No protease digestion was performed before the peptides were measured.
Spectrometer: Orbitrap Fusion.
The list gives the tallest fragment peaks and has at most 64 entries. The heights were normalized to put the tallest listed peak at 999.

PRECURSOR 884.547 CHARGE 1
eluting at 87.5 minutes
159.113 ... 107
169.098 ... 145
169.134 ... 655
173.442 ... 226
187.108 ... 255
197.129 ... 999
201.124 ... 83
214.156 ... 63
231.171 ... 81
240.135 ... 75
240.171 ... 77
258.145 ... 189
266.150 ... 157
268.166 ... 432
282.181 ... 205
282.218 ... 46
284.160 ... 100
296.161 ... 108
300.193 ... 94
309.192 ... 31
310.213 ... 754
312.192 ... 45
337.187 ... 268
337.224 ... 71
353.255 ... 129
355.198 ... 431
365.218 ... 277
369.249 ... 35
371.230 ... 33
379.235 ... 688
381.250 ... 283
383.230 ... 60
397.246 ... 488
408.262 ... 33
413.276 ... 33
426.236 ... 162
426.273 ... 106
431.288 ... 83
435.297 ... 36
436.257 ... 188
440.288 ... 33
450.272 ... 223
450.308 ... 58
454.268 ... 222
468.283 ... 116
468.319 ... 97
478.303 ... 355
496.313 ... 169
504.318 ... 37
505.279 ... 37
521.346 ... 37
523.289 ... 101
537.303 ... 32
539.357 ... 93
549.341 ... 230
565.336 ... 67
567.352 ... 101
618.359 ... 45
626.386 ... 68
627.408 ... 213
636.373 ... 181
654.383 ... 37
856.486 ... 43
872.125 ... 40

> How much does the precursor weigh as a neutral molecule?
The value is 883.540 Da, the product of (m/z − 1.00728) and 1.

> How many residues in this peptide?
The peptide has 9 residues.

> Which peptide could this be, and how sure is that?
SVAPVLSVL, 0.99

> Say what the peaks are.
159.113 = a2 | 187.108 = b2 | 231.171 = y2 | 258.145 = b3 | 268.166 = int. VAP | 300.193 = y3-H2O | 310.213 = int. PVL | 337.187 = b4-H2O | 355.198 = b4 | 381.250 = int. APVL | 397.246 = int. PVLS | 413.276 = y4-H2O | 426.273 = a5 | 431.288 = y4 | 436.257 = b5-H2O | 454.268 = b5 | 496.313 = int. PVLSV | 539.357 = a6 | 549.341 = b6-H2O | 567.352 = b6 | 626.386 = a7 | 627.408 = y6 | 636.373 = b7-H2O | 654.383 = b7